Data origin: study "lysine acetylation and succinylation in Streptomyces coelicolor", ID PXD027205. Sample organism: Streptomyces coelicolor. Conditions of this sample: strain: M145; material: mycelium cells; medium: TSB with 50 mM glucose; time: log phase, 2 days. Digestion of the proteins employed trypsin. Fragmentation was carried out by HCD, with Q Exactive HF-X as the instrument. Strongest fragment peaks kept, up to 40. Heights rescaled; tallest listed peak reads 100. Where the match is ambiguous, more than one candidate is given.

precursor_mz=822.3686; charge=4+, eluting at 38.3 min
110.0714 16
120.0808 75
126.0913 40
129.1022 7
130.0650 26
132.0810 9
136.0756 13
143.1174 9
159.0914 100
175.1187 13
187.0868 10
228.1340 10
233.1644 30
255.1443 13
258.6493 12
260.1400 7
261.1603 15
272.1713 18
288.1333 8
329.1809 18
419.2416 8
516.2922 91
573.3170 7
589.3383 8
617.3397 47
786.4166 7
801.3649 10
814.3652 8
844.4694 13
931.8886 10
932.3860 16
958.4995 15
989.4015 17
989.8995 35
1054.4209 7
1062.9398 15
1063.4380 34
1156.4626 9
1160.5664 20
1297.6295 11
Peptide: LFTGK(ac)AGSATWFDC(cam)NC(cam)MHGSGDNITPFPR
Confidence in the match: strong, 90%
Alternative assignments: none found
PTMs: acetylation on K5, carbamidomethylation on C14 and carbamidomethylation on C16
Theoretical neutral mass: 3285.4430 Da
Error: +0.7 ppm
Explained intensity: 88%
From protein: Ectoine dioxygenase (ectD, Q93RV9)
Residues: 234-262
Taxon: Streptomyces coelicolor
Measured neutral mass: 3285.445 Da
Order not shown by the fragments: L1-F2, T3-K5, A6-W11, C14-M17, G19-D22, N23-I24
Assignments:
y1 175.12
y2 272.17
y3 419.24
y4 516.29
y4^2 258.65
y5 617.34
y7 844.47
y11 1160.57
y12 1297.63
y16^2 931.89
y17^2 989.40
y18^2 1062.94
b2 261.16
b5 589.34
y2-NH3 255.14
y18-NH3^2 1054.42
b8-H2O 786.42
b10-H2O 958.50
a2 233.16
internal GK(ac) 228.13
internal TW-CO 260.14
internal TW 288.13
internal TGK(ac) 329.18
immonium H 110.07
immonium F 120.08
immonium K(ac)-NH3 126.09
immonium K(ac) 143.12
immonium W 159.09
y16^2 13C 932.39
y17^2 13C 989.90
y18^2 13C 1063.44